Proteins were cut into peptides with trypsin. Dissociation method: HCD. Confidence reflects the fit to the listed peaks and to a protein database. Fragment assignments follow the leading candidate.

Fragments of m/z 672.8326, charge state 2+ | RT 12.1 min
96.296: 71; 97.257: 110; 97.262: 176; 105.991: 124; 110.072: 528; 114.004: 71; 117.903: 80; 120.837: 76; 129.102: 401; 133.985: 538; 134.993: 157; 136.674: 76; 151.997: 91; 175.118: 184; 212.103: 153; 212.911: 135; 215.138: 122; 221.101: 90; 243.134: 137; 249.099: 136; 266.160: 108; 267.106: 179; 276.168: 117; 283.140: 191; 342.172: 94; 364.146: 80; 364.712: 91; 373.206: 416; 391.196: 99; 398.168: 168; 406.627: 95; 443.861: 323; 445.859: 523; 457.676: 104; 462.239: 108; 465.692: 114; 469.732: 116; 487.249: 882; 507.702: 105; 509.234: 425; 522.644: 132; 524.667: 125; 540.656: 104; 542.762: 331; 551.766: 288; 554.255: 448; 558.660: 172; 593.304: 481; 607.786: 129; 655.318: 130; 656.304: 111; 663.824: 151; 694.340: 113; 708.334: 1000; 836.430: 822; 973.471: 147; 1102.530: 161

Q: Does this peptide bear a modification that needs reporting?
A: Nope.

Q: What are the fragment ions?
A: [(110.072, "imm. H"), (175.118, "y1"), (215.138, "a2"), (243.134, "b2"), (249.099, "internal EH-H2O"), (266.160, "internal HK"), (267.106, "internal EH"), (276.168, "y2"), (469.732, "b8^2+"), (487.249, "y8^2+"), (509.234, "b4"), (542.762, "y9-H2O^2+"), (551.766, "y9^2+"), (593.304, "y5"), (607.786, "y10-NH3^2+"), (663.824, "parent-H2O^2+"), (708.334, "y6"), (836.430, "y7"), (973.471, "y8"), (1102.530, "y9")]

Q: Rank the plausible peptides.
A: LEEHKDSVMTR
Estimated probability: 0.99